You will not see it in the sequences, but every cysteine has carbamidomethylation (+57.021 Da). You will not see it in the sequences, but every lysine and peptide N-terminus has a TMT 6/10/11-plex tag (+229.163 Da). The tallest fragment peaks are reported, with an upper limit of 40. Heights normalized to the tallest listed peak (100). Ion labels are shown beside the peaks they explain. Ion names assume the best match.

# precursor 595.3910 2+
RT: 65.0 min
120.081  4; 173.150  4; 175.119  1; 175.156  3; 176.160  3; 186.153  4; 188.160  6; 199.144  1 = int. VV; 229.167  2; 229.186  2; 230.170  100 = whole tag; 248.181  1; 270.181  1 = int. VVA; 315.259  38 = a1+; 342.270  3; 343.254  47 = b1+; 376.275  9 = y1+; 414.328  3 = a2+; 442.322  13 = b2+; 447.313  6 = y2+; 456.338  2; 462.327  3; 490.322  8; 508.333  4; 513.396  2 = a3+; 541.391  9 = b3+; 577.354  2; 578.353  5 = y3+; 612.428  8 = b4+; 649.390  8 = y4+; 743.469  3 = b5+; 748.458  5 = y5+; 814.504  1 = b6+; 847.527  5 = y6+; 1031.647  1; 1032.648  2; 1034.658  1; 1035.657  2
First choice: IVVAMAK
Match confidence: 0.99
Mods: only the fixed ones; Molecular formula: C49[13C]8H102N10[15N]2O12S; Monoisotopic mass: 1188.7670 Da; Error: +0.4 ppm; Matched intensity: 82%; Bond coverage: 6 of 6; From protein: Enoyl-CoA hydratase, mitochondrial (Echs1, Q8BH95); Protein positions: 235-241; Protein's organism: Mus musculus; Order not shown by the fragments: none

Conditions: The material is from Mus musculus. Experimental condition: material: liver. Digested with trypsin. MS/MS acquired on Q Exactive HF.